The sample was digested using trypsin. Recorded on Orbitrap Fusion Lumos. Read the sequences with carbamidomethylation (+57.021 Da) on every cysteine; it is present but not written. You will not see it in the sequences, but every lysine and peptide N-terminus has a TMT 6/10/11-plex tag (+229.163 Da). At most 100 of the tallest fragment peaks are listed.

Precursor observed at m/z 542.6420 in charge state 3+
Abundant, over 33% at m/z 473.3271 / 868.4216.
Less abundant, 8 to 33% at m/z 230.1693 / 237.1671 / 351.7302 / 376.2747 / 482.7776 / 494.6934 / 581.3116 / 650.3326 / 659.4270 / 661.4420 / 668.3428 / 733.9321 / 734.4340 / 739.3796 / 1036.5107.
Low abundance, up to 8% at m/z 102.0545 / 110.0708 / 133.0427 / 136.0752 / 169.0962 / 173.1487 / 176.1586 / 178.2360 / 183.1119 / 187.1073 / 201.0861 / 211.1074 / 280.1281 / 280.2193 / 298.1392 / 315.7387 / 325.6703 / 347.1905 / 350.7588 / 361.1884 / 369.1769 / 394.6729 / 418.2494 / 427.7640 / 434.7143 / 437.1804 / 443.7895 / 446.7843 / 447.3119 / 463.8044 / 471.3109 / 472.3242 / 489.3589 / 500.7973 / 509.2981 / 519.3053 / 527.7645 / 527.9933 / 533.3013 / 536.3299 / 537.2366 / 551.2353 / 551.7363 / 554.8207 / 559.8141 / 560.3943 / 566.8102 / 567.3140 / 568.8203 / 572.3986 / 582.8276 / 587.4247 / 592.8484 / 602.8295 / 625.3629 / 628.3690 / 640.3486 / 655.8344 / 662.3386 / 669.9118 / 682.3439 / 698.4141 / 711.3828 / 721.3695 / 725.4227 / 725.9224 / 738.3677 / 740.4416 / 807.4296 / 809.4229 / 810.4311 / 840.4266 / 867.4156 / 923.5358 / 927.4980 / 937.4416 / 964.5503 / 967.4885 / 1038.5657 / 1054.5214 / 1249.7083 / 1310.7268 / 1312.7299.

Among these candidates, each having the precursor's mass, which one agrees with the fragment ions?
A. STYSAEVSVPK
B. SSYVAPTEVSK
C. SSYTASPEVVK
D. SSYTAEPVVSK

Choice A (STYSAEVSVPK).

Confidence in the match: 0.99
Assigned peaks:
376.2747 → y1
473.3271 → y2
237.1671 → y2 2+
572.3986 → y3
659.4270 → y4
418.2494 → b2
581.3116 → b3
668.3428 → b4
739.3796 → b5
868.4216 → b6
967.4885 → b7
1054.5214 → b8
650.3326 → b4-H2O
721.3695 → b5-H2O
1036.5107 → b8-H2O
640.3486 → a4
711.3828 → a5
840.4266 → a6
169.0962 → int VS-H2O
187.1073 → int VS
201.0861 → int AE
102.0545 → imm(E)
136.0752 → imm(Y)
230.1693 → tag ion
Looks chimeric with: KDFDTALK (3+, m/z 542.33): y2 489.3589, y3 560.3943, y4 661.4420, y6 923.5358, b4 964.5503, y7 1038.5657, b7 1249.7083